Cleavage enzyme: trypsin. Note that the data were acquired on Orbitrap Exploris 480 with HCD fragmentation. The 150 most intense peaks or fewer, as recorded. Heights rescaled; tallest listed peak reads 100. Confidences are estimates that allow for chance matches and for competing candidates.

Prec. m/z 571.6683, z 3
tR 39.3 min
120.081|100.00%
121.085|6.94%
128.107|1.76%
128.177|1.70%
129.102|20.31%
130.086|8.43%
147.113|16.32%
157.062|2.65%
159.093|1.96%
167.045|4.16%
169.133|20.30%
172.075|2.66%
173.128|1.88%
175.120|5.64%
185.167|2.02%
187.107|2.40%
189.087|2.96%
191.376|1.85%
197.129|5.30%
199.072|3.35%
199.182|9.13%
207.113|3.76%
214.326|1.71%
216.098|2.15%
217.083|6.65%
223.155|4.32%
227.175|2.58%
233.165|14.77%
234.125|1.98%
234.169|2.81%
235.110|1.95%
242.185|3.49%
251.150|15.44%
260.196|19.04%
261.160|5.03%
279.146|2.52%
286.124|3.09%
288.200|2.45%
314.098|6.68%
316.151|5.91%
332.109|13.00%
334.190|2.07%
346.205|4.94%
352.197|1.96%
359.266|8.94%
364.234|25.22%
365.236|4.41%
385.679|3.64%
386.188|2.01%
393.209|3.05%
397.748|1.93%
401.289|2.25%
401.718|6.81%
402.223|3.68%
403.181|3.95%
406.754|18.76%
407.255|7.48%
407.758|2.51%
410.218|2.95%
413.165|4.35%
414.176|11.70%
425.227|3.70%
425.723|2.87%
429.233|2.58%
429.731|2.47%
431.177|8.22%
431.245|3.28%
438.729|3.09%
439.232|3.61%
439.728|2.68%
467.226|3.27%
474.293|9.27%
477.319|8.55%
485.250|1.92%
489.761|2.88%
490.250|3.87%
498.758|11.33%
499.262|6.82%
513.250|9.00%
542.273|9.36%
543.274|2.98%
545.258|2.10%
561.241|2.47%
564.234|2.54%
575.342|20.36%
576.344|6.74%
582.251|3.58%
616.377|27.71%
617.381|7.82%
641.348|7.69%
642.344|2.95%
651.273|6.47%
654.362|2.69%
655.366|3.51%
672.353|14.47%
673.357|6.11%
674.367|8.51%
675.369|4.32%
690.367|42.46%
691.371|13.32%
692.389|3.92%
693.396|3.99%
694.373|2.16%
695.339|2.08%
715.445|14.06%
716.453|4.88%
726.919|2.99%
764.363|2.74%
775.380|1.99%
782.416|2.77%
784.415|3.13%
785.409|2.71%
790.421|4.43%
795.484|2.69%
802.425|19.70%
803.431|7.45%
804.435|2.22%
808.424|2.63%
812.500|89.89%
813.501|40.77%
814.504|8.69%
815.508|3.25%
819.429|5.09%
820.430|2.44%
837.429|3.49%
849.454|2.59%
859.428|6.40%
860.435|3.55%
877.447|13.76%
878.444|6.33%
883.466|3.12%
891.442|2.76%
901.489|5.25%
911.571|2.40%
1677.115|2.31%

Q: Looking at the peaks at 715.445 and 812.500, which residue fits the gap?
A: Gap: 97.055 | Match: proline (P) | Residue mass: 97.053

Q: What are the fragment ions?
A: 175.120 [y1 +R], 288.200 [y2 +I], 401.289 [y3 +L], 616.377 [y5 +SQ], 715.445 [y6 +V], 812.500 [y7 +P], 406.754 [y7^2+], 911.571 [y8 +V], 726.919 [y13^2+], 261.160 [b2 +FL], 674.367 [b6], 802.425 [b7 +Q], 401.718 [b7^2+], 901.489 [b8 +V], 795.484 [y7-NH3], 397.748 [y7-H2O^2+], 654.362 [y12-NH3^2+], 784.415 [b7-H2O], 393.209 [b7-NH3^2+], 233.165 [a2], 286.124 [int(PGM)], 513.250 [int(PGMQV)], 120.081 [immonium F], 121.085 [immonium F isotope], 234.169 [a2 isotope], 402.223 [b7^2+ isotope], 407.255 [y7^2+ isotope], 407.758 [y7^2+ 2nd isotope], 617.381 [y5 isotope], 675.369 [b6 isotope], 716.453 [y6 isotope], 803.431 [b7 isotope], 804.435 [b7 2nd isotope], 813.501 [y7 isotope], 814.504 [y7 2nd isotope], 815.508 [y7 3rd isotope]

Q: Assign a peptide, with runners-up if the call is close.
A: FLKPGMQVPVSQLIR (almost certain)

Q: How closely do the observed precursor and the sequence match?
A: The calculated value is m/z 571.6675, and the resulting error is +1.4 ppm.

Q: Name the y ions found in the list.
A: y1, y2, y3, y5, y6, y7, y8 and y13.